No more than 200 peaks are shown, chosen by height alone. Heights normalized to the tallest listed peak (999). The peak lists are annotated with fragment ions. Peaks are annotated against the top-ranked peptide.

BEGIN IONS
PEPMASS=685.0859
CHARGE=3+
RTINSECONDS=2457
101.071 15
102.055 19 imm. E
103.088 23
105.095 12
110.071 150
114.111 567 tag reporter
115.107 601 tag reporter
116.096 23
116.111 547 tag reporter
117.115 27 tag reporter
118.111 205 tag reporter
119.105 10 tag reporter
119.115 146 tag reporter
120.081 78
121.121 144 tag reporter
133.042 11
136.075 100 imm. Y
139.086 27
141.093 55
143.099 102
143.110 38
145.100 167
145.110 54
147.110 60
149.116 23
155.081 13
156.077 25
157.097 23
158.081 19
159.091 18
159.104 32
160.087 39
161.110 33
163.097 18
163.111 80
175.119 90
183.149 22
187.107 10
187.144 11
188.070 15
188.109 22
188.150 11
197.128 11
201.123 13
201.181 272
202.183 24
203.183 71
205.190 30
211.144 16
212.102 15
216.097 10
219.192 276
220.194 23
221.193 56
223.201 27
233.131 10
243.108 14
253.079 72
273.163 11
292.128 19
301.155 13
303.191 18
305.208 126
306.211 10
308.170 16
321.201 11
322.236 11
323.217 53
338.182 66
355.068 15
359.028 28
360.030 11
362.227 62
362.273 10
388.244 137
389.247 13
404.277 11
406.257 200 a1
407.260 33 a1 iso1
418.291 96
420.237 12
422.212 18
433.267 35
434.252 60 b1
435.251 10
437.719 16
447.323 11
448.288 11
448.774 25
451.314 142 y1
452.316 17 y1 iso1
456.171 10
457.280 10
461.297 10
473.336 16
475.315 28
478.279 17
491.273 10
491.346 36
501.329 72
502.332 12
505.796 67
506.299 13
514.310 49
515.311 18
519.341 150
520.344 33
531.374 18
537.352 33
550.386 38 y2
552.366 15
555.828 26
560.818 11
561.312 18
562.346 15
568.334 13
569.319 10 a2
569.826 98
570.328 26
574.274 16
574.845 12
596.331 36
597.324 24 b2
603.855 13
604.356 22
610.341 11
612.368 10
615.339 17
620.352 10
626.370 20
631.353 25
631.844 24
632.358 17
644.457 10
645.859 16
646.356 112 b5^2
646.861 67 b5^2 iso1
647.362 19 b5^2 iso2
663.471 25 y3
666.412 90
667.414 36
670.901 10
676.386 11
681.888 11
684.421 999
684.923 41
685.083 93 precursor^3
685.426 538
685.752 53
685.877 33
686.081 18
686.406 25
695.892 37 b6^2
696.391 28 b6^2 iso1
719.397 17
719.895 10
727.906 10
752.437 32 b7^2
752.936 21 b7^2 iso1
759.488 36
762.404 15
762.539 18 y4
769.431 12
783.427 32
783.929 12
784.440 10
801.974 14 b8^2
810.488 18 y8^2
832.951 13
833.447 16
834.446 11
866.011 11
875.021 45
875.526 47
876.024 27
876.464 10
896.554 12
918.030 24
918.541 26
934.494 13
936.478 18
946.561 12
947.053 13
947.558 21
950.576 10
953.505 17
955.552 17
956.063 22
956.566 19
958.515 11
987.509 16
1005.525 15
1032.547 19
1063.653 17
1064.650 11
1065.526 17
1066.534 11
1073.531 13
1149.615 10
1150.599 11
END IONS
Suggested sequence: [iTRAQ8plex]-EYK[iTRAQ8plex]FDVLVK[iTRAQ8plex]
Assignment confidence: 0.95
Calculated mass: 2052.2387 Da
Bond coverage: 6 of 8
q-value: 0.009
Protein's organism: Penaeus vannamei
Observed mass: 2052.236 Da
Residues the ladder does not order: K3-D5

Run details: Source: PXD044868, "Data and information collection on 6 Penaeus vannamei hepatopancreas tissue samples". organism=Penaeus vannamei. Enzyme: trypsin. The instrument used was Q Exactive HF.